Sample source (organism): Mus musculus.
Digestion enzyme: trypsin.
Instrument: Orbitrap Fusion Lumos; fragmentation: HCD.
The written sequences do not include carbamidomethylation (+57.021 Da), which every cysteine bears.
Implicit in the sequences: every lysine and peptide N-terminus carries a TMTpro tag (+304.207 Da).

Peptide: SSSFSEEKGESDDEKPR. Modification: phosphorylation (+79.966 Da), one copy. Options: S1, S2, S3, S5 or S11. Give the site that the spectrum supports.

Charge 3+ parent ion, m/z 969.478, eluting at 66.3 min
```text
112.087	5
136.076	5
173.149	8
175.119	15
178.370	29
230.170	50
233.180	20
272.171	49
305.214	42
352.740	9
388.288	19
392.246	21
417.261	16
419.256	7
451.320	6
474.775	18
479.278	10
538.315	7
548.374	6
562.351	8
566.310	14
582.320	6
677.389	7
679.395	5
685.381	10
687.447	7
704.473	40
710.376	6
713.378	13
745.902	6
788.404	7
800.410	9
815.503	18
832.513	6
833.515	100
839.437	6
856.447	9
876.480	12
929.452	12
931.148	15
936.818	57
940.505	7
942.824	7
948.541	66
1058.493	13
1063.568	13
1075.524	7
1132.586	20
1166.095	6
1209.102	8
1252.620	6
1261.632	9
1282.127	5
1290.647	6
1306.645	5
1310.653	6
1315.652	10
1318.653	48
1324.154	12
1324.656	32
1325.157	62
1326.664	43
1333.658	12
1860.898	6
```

A modification at S11 accounts for b5 at 800.410, b6 at 929.452 and b7 at 1058.493, whereas one at S5 does not. When tested against b3 at 566.310, b4 at 713.378 and b7 at 1058.493, the placement at S11 holds and the placement at S3 does not. S11, not S2, is consistent with b3 at 566.310, b4 at 713.378 and b7 at 1058.493. The site is S11: SSSFSEEKGES(ph)DDEKPR.

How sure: 0.99
Matched peaks: immonium R-17 at 112.087; y1 at 175.119; y2 at 272.171; intact tag at 305.214; y3^2 at 352.740; b1 at 392.246; y4^2 at 417.261; y5^2 at 474.775; b2 at 479.278; a3 at 538.315; internal-EK at 562.351; b3 at 566.310; a4 at 685.381; y3-17 at 687.447; y3 at 704.473; b4 at 713.378; b8^2 at 745.902; b5 at 800.410; y4-18 at 815.503; y4 at 833.515; b6 at 929.452; p-98^3 at 936.818; y11-98^2 at 940.505; y5 at 948.541; b7 at 1058.493; y6 at 1063.568; y7-98 at 1132.586; y16-98^2 at 1209.102; y8-98 at 1261.632; y9-98 at 1318.653; b12-98 at 1860.898